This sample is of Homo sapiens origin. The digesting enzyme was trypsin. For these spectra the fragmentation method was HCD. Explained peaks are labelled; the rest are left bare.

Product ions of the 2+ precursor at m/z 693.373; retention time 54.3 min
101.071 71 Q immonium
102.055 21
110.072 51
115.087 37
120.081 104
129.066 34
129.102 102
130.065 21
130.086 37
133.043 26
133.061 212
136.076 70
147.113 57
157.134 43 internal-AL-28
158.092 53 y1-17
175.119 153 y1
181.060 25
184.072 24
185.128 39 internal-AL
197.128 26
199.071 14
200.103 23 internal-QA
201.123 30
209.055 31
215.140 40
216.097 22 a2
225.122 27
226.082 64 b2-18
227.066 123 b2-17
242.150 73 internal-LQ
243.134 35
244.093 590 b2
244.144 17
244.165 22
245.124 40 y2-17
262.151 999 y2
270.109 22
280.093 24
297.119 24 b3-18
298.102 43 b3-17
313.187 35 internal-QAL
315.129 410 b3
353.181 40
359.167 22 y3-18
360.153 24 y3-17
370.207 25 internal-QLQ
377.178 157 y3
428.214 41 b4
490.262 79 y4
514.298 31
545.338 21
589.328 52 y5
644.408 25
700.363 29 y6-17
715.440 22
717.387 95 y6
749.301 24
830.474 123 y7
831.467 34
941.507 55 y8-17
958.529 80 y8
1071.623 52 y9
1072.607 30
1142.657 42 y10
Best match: DQALQLQVLN[Deamidated]SR [99%]
Mods: deamidation on N10; Calculated mass: 1384.7310 Da; Cleavages seen: 10 of 11; Precursor neutral mass: 1384.731 Da; Order not shown by the fragments: D1-Q2